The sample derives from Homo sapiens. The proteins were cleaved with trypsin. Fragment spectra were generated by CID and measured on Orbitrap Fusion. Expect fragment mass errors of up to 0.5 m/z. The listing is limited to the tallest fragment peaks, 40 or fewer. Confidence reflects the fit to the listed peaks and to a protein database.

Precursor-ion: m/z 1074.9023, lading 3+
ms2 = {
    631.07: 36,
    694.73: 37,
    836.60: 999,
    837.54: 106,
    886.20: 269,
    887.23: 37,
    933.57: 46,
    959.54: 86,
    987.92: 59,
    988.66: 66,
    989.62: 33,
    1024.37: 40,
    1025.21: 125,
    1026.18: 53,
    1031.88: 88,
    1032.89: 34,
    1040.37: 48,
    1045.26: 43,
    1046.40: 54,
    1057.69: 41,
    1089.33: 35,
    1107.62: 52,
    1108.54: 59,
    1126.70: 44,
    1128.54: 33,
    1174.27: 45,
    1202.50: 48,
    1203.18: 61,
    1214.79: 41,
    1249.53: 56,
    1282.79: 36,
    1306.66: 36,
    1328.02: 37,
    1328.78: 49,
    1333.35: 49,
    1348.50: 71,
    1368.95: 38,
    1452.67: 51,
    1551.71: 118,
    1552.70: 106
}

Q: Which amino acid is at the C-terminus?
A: Lysine [K].

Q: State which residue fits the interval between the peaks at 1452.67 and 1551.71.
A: Observed 99.04, residue mass 99.07, matched to valine (V).

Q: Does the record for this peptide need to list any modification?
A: Yep: acetylation on the N-terminus, carbamidomethylation on C7, a TMTpro tag on K23 and a TMTpro tag on K24.

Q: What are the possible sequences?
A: [+42.0106]-AFLLATC[+57.0215]GGLDSGFVPSVQDFDK[+304.2071]K[+304.2071]
Match probability: 0.99

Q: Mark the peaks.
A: y9++ 836.60; y10++ 886.20; y11++ 959.54; y13++ 1031.88; y14++ 1089.33; y16++ 1174.27; y18++ 1282.79; y19++ 1333.35; y20++ 1368.95; b9+ 933.57; b10+ 1046.40; b14+ 1452.67; b15+ 1551.71; b15+ isotope 1552.70

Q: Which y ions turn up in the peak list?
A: y9, y10, y11, y13, y14, y16, y18, y19 and y20.

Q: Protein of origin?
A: Isoform 3 of Oxysterol-binding protein-related protein 9 (OSBPL9, Q96SU4-3), residues 2 to 25.

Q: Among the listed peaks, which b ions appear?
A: b9, b10, b14 and b15.

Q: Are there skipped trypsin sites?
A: After K23; 1 in total.